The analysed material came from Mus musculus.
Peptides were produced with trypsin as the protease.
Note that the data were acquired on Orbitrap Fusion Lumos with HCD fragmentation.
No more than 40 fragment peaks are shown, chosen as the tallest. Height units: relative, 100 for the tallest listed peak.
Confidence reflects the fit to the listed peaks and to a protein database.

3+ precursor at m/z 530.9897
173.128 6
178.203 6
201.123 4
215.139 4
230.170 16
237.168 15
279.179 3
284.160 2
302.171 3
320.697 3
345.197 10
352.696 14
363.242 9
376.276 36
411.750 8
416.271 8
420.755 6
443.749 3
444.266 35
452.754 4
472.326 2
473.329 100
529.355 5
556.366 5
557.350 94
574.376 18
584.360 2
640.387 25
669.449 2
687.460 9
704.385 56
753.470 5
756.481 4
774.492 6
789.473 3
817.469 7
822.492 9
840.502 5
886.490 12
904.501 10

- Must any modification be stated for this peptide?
  Yes. To report: a TMT 6/10/11-plex tag on the N-terminus, oxidation on M4 and a TMT 6/10/11-plex tag on K10.

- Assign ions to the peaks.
  376.276 is y1, 473.329 is y2, 237.168 is y2++, 574.376 is y3, 687.460 is y4, 774.492 is y5, 345.197 is b1, 444.266 is b2, 557.350 is b3, 704.385 is b4, 817.469 is b5, 904.501 is b6, 556.366 is y3-H2O, 279.179 is y3-NH3++, 669.449 is y4-H2O, 756.481 is y5-H2O, 640.387 is b4-CH4SO, 753.470 is b5-CH4SO, 840.502 is b6-CH4SO, 886.490 is b6-H2O, 416.271 is a2, 529.355 is a3, 789.473 is a5, 173.128 is internal IS-CO, 201.123 is internal IS, 215.139 is internal LT, 284.160 is internal SLT-H2O, 302.171 is internal SLT, 230.170 is intact tag

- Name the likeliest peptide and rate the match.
  [TMT6plex]-DVLM[Oxidation]ISLTPK[TMT6plex]
Assignment confidence: 99%

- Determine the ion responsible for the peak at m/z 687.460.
  The peak at m/z 687.460 is assigned to y4, which represents the last 4 residues (LTPK), charge 1+.

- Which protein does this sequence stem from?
  Immunoglobulin heavy constant gamma 2B (Ighg2b, P01867), residues 137 to 146 (other genes whose proteins hold it: 3).

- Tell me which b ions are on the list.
  b1, b2, b3, b4, b5 and b6.